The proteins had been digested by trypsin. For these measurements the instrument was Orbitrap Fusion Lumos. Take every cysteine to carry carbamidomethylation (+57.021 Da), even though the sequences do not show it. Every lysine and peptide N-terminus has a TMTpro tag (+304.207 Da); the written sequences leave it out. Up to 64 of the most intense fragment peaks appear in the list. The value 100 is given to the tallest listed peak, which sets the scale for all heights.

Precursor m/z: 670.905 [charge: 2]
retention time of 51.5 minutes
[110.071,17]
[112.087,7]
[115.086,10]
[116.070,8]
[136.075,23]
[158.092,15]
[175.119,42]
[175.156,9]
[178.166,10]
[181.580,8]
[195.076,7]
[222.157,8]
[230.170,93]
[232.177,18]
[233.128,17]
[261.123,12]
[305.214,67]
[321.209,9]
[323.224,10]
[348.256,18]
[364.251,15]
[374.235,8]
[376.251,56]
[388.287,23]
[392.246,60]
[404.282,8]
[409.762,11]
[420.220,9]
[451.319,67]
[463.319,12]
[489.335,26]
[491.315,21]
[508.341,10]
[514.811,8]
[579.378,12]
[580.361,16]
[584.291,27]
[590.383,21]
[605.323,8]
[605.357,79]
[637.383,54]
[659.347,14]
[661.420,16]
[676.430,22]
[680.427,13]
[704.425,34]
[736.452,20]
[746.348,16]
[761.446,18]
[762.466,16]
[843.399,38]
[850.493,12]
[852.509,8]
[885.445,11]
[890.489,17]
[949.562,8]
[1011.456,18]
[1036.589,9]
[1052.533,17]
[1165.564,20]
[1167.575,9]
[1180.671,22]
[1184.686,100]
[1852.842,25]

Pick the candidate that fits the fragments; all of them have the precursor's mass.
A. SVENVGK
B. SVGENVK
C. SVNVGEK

Answer: C
Matches among the b and y ions: 7 for A, 6 for B and 12 for C.

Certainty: confident, 99%
Ion assignments:
b3+: 605.36
whole tag: 305.21
y1+: 451.32
b1+: 392.25
y3+: 637.38
b4+: 704.43
a4+: 676.43
b2+: 491.32
y4+: 736.45
b5+: 761.45
b6+: 890.49
y2+: 580.36
a1+: 364.25
a2+: 463.32
y5+: 850.49
y6+: 949.56
Probably co-isolated: RFEEEGNPYYSSAR (3+, m/z 670.33): y1+ 175.12, y4+ 420.22, y6+ 746.35, y7+ 843.40, b6+ 1052.53